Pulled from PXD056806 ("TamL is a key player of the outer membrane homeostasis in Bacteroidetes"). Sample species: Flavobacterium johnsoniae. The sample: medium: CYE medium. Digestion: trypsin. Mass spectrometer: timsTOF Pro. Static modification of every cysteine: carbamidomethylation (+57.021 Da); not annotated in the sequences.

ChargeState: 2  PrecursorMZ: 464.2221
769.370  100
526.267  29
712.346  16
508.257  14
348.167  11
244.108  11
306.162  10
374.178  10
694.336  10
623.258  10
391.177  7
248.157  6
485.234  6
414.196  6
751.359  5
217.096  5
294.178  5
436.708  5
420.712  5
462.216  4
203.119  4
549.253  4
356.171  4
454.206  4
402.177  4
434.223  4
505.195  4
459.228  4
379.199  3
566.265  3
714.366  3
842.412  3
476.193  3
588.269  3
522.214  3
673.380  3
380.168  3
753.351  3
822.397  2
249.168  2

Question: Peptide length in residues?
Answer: It contains 8 residues.

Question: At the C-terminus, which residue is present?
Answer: K = lysine.

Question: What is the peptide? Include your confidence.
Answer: SAGWFMTK
Conf.: 0.99
Close rivals: none in contention

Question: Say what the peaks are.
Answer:
244.108 → internal GW
248.157 → y2
348.167 → y5-17^2
374.178 → a4
379.199 → y3
391.177 → internal GWF
402.177 → b4
420.712 → y7^2
462.216 → internal AGWF
508.257 → y4-18
522.214 → internal GWFM
526.267 → y4
694.336 → y5-18
712.346 → y5
751.359 → y6-18
769.370 → y6
822.397 → y7-18

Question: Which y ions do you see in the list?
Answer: y2, y3, y4, y5, y6 and y7.

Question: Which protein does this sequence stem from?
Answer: Porin (SAMN05444388_101124, A0A1M5FVJ1), residues 429 to 436.